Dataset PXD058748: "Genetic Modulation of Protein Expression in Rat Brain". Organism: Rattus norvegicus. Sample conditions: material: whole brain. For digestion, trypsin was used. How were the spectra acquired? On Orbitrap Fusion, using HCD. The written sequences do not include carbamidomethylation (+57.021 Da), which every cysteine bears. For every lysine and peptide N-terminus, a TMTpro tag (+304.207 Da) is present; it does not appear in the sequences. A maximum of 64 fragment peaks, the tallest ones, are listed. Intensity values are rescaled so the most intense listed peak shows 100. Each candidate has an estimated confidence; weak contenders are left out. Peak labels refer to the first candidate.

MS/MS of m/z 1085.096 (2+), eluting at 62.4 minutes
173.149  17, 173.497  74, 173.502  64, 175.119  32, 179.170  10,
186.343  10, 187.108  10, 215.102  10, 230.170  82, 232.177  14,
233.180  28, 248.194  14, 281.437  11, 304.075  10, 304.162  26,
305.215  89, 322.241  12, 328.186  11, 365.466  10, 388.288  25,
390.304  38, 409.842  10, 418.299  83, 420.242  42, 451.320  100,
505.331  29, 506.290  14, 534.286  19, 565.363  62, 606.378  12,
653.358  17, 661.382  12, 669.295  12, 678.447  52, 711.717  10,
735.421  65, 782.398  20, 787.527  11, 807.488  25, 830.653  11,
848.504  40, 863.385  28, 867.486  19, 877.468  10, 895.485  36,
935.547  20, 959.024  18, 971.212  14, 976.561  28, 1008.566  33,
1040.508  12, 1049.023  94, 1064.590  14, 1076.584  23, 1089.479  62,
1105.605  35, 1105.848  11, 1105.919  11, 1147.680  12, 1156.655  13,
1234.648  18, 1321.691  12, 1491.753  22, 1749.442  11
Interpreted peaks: 451.32 y1 +K, 565.36 y2 +N, 678.45 y3 +L, 807.49 y4 +E, 935.55 y5 +Q, 1064.59 y6 +E, 1321.69 y8 +QE, 418.30 b1 +L, 505.33 b2 +S, 606.38 b3 +T, 735.42 b4 +E, 848.50 b5 +L, 976.56 b6 +Q, 1105.61 b7 +E, 1234.65 b8 +E, 1491.75 b10 +QE, 390.30 a1, 1076.58 precursor-NH3^2, 305.22 tag ion
Possible identities: {"LSTELQEEQELNK": "very strong"}
Modified residues: only the fixed ones
Chemical formula: C81[13C]14H159N19[15N]4O33
Monoisotopic mass: 2168.1822 Da
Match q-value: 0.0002
Source protein: BRCA1-associated protein (Brap, A6J1D1)
Location: 482-494
Precursor neutral mass: 2168.177 Da